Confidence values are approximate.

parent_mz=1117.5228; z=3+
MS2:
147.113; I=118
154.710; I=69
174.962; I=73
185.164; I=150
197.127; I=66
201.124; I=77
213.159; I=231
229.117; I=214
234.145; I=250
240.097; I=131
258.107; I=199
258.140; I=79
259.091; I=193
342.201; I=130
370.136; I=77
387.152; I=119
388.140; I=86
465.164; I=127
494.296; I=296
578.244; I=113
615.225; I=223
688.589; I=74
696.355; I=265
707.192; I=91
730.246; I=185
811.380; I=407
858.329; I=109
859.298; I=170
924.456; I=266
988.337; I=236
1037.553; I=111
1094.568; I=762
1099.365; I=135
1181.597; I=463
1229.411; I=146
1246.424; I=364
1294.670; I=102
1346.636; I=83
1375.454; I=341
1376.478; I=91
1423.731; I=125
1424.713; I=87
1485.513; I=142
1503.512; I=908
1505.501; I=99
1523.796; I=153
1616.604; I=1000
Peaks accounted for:
* 147.11 = y1
* 234.15 = y2
* 494.30 = y4
* 696.36 = y6
* 811.38 = y7
* 924.46 = y8
* 1037.55 = y9
* 1094.57 = y10
* 1181.60 = y11
* 1294.67 = y12
* 1423.73 = y13
* 615.23 = b6
* 730.25 = b7
* 859.30 = b8
* 988.34 = b9
* 1246.42 = b11
* 1375.45 = b12
* 1503.51 = b13
* 1616.60 = b14
* 1099.37 = b10-H2O
* 1485.51 = b13-H2O
* 185.16 = int LV-CO
* 201.12 = int LS
* 213.16 = int LV
* 229.12 = int VE
* 240.10 = int EQ-H2O
* 258.11 = int EQ
* 259.09 = int EE
* 342.20 = int LVE
* 387.15 = int EEQ
* 465.16 = int DSDF
Match: SPEDGEDEEEEEQLVLVELSGIIDSDFLSK
Estimated probability: 95%
Modifications: none
Elemental formula: C143H224N32O60
Monoisotopic mass: 3349.5461 Da
Source protein: General transcription factor 3C polypeptide 6 (GTF3C6, Q969F1)
Residues: 9-38
Measured neutral mass: 3349.547 Da
Order taken from the database: S1-E6, V15-V17, S25-D26, F27-L28

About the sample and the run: Derived from Homo sapiens. Protease: trypsin. Spectra were acquired on Q Exactive HF. Where isotope peaks gave a fragment's charge, it was converted to its singly charged m/z.